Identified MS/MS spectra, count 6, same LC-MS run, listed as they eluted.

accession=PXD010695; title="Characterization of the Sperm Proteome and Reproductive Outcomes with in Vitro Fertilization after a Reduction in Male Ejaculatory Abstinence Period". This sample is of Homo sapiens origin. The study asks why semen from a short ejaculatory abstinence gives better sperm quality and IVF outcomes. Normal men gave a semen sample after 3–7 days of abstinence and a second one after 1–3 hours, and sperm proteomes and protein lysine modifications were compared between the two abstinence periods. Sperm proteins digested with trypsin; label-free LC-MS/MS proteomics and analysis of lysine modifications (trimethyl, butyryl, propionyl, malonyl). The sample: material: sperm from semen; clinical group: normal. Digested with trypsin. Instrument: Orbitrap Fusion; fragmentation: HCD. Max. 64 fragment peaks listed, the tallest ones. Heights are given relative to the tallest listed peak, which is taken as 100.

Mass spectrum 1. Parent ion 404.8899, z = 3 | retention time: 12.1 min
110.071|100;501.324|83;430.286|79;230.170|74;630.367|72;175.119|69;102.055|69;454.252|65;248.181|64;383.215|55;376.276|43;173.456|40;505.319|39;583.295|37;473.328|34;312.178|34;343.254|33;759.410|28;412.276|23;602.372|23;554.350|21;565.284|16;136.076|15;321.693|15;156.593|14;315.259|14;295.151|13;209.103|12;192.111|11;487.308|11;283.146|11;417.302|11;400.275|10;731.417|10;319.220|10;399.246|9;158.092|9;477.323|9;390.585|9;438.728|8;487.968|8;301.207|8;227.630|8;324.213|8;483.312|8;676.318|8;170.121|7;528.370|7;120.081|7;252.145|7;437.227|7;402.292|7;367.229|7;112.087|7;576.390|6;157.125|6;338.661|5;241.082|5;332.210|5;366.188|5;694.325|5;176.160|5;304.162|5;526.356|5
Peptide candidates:
1. [+229.1629]-LSAEEAAHR (confidence 0.99)
Modified residues: a TMT 6/10/11-plex tag on the N-terminus
Chemical formula: C48[13C]4H86N15[15N]O17
Backbone bonds with an ion: 8 of 8
Protein's organism: Homo sapiens
Annotated peaks:
| m/z | ion |
|---|---|
| 175.119 | y1 |
| 312.178 | y2 |
| 156.593 | y2^2 |
| 383.215 | y3 |
| 192.111 | y3^2 |
| 454.252 | y4 |
| 227.630 | y4^2 |
| 583.295 | y5 |
| 343.254 | b1 |
| 430.286 | b2 |
| 501.324 | b3 |
| 630.367 | b4 |
| 759.410 | b5 |
| 158.092 | y1-NH3 |
| 295.151 | y2-NH3 |
| 366.188 | y3-NH3 |
| 437.227 | y4-NH3 |
| 565.284 | y5-H2O |
| 283.146 | y5-H2O^2 |
| 694.325 | y6-H2O |
| 412.276 | b2-H2O |
| 483.312 | b3-H2O |
| 315.259 | a1 |
| 402.292 | a2 |
| 473.328 | a3 |
| 602.372 | a4 |
| 731.417 | a5 |
| 209.103 | internal AH |
| 102.055 | Imm-E |
| 110.071 | Imm-H |
| 112.087 | Imm-R-NH3 |
| 230.170 | cleaved tag |

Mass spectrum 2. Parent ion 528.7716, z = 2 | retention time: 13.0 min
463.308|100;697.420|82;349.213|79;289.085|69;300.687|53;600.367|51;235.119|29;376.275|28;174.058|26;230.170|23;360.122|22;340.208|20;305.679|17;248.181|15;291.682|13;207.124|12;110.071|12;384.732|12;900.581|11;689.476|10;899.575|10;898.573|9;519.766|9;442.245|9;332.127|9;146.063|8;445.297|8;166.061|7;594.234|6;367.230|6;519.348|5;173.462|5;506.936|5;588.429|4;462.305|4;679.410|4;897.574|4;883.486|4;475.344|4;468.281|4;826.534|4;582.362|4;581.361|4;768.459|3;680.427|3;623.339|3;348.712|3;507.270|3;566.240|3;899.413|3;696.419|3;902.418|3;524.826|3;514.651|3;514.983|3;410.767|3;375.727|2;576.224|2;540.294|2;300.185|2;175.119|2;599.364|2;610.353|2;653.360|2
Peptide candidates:
1. [+42.0106]-MDAPHSK[+229.1629] (confidence 0.99)
Modified residues: acetylation on the N-terminus and a TMT 6/10/11-plex tag on K7
Chemical formula: C42[13C]4H74N11[15N]O14S
Backbone bonds with an ion: 6 of 6
Protein's organism: Homo sapiens
Annotated peaks:
| m/z | ion |
|---|---|
| 376.275 | y1 |
| 463.308 | y2 |
| 600.367 | y3 |
| 697.420 | y4 |
| 349.213 | y4^2 |
| 768.459 | y5 |
| 384.732 | y5^2 |
| 883.486 | y6 |
| 442.245 | y6^2 |
| 174.058 | b1 |
| 289.085 | b2 |
| 360.122 | b3 |
| 594.234 | b5 |
| 445.297 | y2-H2O |
| 582.362 | y3-H2O |
| 679.410 | y4-H2O |
| 340.208 | y4-H2O^2 |
| 375.727 | y5-H2O^2 |
| 576.224 | b5-H2O |
| 146.063 | a1 |
| 332.127 | a3 |
| 566.240 | a5 |
| 519.766 | prec-H2O^2 |
| 207.124 | internal PH-CO |
| 235.119 | internal PH |
| 110.071 | Imm-H |
| 230.170 | cleaved tag |

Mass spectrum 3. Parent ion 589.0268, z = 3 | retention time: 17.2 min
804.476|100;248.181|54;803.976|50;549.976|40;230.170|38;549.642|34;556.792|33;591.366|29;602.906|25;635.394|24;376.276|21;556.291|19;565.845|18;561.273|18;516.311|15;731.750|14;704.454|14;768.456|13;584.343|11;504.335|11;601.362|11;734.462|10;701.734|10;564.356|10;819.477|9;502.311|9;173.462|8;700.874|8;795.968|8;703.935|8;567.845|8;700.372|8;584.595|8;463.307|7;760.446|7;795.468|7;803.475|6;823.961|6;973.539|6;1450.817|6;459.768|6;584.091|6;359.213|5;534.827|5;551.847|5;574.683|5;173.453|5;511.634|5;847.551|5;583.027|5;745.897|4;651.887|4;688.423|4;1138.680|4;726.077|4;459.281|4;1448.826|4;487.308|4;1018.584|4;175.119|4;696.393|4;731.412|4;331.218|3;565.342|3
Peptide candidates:
1. [+229.1629]-ESDK[+229.1629]LVATSK[+229.1629] (confidence 0.99)
Modified residues: a TMT 6/10/11-plex tag on the N-terminus, a TMT 6/10/11-plex tag on K4 and a TMT 6/10/11-plex tag on K10
Chemical formula: C69[13C]12H140N15[15N]3O24
Backbone bonds with an ion: 8 of 9
Protein's organism: Homo sapiens
Annotated peaks:
| m/z | ion |
|---|---|
| 376.276 | y1 |
| 463.307 | y2 |
| 564.356 | y3 |
| 635.394 | y4 |
| 734.462 | y5 |
| 847.551 | y6 |
| 602.906 | y7^2 |
| 703.935 | y9^2 |
| 359.213 | b1 |
| 561.273 | b3 |
| 459.768 | b4^2 |
| 516.311 | b5^2 |
| 565.845 | b6^2 |
| 601.362 | b7^2 |
| 651.887 | b8^2 |
| 331.218 | a1 |
| 583.027 | prec-H2O^3 |
| 230.170 | cleaved tag |

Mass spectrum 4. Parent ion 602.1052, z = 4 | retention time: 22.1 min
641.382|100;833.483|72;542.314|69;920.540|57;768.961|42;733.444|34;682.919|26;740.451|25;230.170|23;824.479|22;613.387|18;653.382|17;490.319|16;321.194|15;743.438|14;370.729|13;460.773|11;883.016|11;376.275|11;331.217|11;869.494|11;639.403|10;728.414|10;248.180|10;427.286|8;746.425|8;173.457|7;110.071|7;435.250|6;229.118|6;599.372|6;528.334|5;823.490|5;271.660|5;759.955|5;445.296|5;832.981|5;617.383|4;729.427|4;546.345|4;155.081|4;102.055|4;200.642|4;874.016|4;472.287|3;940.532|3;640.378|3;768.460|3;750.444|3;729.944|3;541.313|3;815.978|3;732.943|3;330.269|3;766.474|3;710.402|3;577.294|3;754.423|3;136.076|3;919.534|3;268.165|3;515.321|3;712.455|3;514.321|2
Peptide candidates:
1. [+229.1629]-TPNVVEATSK[+229.1629]PGLYNK[+229.1629] (confidence 0.99)
Modified residues: a TMT 6/10/11-plex tag on the N-terminus, a TMT 6/10/11-plex tag on K10 and a TMT 6/10/11-plex tag on K16
Chemical formula: C100[13C]12H184N23[15N]3O31
Backbone bonds with an ion: 13 of 15
Protein's organism: Homo sapiens
Annotated peaks:
| m/z | ion |
|---|---|
| 376.275 | y1 |
| 490.319 | y2 |
| 653.382 | y3 |
| 823.490 | y5 |
| 920.540 | y6 |
| 460.773 | y6^2 |
| 639.403 | y7^2 |
| 682.919 | y8^2 |
| 733.444 | y9^2 |
| 768.961 | y10^2 |
| 833.483 | y11^2 |
| 883.016 | y12^2 |
| 331.217 | b1 |
| 542.314 | b3 |
| 641.382 | b4 |
| 740.451 | b5 |
| 869.494 | b6 |
| 940.532 | b7 |
| 743.438 | b10^2 |
| 759.955 | y10-H2O^2 |
| 824.479 | y11-H2O^2 |
| 874.016 | y12-H2O^2 |
| 514.321 | a3 |
| 613.387 | a4 |
| 712.455 | a5 |
| 155.081 | internal PG |
| 229.118 | internal VE |
| 268.165 | internal PGL |
| 427.286 | internal SK[+229.1629]-H2O |
| 445.296 | internal SK[+229.1629] |
| 528.334 | internal TSK[+229.1629]-H2O |
| 546.345 | internal TSK[+229.1629] |
| 599.372 | internal SK[+229.1629]PG |
| 617.383 | internal ATSK[+229.1629] |
| 102.055 | Imm-E |
| 136.076 | Imm-Y |
| 230.170 | cleaved tag |

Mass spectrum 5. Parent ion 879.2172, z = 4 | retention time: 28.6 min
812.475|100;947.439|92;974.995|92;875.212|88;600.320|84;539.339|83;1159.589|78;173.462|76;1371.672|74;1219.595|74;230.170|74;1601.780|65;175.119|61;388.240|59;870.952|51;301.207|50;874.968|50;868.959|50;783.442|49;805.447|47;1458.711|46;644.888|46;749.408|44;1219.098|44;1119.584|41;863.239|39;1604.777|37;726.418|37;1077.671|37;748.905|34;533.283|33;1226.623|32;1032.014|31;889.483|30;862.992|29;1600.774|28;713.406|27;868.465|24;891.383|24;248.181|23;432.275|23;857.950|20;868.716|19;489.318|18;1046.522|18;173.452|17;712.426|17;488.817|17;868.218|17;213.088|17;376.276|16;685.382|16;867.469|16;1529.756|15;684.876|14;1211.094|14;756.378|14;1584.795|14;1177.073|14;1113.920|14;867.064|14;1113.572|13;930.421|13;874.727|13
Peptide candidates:
1. [+229.1629]-FK[+229.1629]ELTPNYNPDIIFK[+229.1629]DEENTGADR (confidence 0.90)
Modified residues: a TMT 6/10/11-plex tag on the N-terminus, a TMT 6/10/11-plex tag on K2 and a TMT 6/10/11-plex tag on K15
Chemical formula: C149[13C]12H248N35[15N]3O49
Backbone bonds with an ion: 9 of 23
Annotated peaks:
| m/z | ion |
|---|---|
| 175.119 | y1 |
| 891.383 | y8 |
| 868.959 | y13^2 |
| 974.995 | y15^2 |
| 1032.014 | y16^2 |
| 1219.098 | y19^2 |
| 432.275 | b3^2 |
| 488.817 | b4^2 |
| 1077.671 | b5 |
| 539.339 | b5^2 |
| 644.888 | b7^2 |
| 726.418 | b8^2 |
| 783.442 | b9^2 |
| 889.483 | b11^2 |
| 1113.920 | b23^3 |
| 874.727 | prec-H2O^4 |
| 874.968 | prec-NH3^4 |
| 749.408 | internal FK[+229.1629]DE |
| 230.170 | cleaved tag |
| 489.318 | b4^2 13C |
| 875.212 | prec-NH3^4 13C |
| 1219.595 | y19^2 13C |
Likely also present: [+229.1629]-ASPDLVPMGEWTAR, charge 2, m/z 879.96; its peaks: b2 388.240, y4 533.283, b4 600.320, b5 713.406, b6 812.475, y8 947.439, y10 1159.589, b10 1226.623, y12 1371.672, y13 1458.711, b13 1584.795

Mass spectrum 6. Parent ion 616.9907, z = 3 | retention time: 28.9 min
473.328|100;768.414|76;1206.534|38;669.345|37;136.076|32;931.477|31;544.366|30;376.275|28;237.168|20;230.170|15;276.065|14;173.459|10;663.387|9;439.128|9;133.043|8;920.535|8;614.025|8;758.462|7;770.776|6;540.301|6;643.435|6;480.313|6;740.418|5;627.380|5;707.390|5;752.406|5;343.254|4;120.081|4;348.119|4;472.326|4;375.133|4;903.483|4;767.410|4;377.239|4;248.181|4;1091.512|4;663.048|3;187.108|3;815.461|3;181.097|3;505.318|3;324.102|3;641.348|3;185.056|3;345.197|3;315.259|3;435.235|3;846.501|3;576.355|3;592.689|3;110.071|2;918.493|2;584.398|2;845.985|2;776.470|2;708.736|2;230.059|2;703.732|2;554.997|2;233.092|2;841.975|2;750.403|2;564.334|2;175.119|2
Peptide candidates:
1. [+229.1629]-FYEVYC[+57.0215]DVAPK[+229.1629] (confidence 0.99)
Modified residues: a TMT 6/10/11-plex tag on the N-terminus, carbamidomethylation on C6 and a TMT 6/10/11-plex tag on K11
Chemical formula: C81[13C]8H131N15[15N]2O23S
Backbone bonds with an ion: 10 of 10
Protein's organism: Homo sapiens
Annotated peaks:
| m/z | ion |
|---|---|
| 376.275 | y1 |
| 473.328 | y2 |
| 237.168 | y2^2 |
| 544.366 | y3 |
| 643.435 | y4 |
| 758.462 | y5 |
| 918.493 | y6 |
| 377.239 | b1 |
| 540.301 | b2 |
| 669.345 | b3 |
| 768.414 | b4 |
| 931.477 | b5 |
| 1091.512 | b6 |
| 1206.534 | b7 |
| 750.403 | b4-H2O |
| 641.348 | a3 |
| 740.418 | a4 |
| 903.483 | a5 |
| 276.065 | internal C[+57.0215]D |
| 324.102 | internal YC[+57.0215] |
| 375.133 | internal C[+57.0215]DV |
| 439.128 | internal YC[+57.0215]D |
| 120.081 | Imm-F |
| 133.043 | Imm-C(cam) |
| 136.076 | Imm-Y |
| 230.170 | cleaved tag |